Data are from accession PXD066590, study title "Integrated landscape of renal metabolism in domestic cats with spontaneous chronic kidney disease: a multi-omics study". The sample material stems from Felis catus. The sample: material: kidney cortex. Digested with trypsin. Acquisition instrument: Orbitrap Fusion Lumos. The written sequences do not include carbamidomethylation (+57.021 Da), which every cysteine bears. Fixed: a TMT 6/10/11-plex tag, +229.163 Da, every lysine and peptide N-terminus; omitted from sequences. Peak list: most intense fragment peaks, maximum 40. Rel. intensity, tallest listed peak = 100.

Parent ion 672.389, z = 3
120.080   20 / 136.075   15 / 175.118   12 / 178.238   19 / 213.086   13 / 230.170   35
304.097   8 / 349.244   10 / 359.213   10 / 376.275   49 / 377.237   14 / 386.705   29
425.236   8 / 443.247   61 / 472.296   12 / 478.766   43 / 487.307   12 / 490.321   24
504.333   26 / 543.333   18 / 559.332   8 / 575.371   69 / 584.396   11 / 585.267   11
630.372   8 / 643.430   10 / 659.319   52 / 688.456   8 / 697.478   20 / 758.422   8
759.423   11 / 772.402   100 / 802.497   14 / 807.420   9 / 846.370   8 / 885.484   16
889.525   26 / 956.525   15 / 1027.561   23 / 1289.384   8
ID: N[Deamidated]DGAAILAAVSNIAQK - 90%
Molecular formula: C82[13C]8H153N21[15N]2O28
Matched intensity: 51%
Protein: NADH-ubiquinone oxidoreductase 75 kDa subunit, mitochondrial (NDUFS1, A0ABI7ZB33)
Position in protein: 448-463
Protein's organism: Felis catus
Order not shown by the fragments: N1-A5
Interpreted peaks: 376.275 [y1], 504.333 [y2], 575.371 [y3], 688.456 [y4], 802.497 [y5], 889.525 [y6], 659.319 [b5], 772.402 [b6], 885.484 [b7], 956.525 [b8], 1027.561 [b9], 487.307 [y2-NH3], 230.170 [whole tag]